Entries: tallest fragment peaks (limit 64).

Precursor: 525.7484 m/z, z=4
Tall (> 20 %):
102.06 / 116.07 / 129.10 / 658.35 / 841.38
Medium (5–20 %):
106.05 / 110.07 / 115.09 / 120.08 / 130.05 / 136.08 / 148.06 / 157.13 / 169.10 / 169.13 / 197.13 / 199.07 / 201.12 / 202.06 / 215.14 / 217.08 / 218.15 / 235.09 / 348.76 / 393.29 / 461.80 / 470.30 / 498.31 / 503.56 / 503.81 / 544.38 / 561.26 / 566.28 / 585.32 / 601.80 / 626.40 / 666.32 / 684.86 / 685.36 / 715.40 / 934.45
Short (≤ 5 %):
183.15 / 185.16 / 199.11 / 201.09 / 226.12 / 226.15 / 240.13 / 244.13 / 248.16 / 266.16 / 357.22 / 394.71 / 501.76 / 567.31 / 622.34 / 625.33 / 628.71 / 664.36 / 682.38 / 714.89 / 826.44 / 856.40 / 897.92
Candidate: KVQHEMEEAQERADIAES [probable, 90%]
Calculated mass: 2098.9589 Da
Mass error: +2.6 ppm
Intensity explained: 18%
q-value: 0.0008
Stretches of unproven order: K1-E5, M6-D14
Matched peaks:
106.05: y1
235.09: y2
622.34: b5
841.38: b14++
561.26: b14+++
897.92: b15++
217.08: y2-H2O
102.06: imm. E
110.07: imm. H

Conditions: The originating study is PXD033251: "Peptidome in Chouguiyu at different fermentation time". Source organism: Siniperca chuatsi. Conditions of this sample: material: fermented fish (Chouguiyu); treatment: spontaneous fermentation; time: 8 days fermentation; extract: peptide extract (0.01 M HCl, ethanol deproteinised). Note that the peptides were measured with no protease digestion. Instrument = Q Exactive HF; fragmentation = HCD.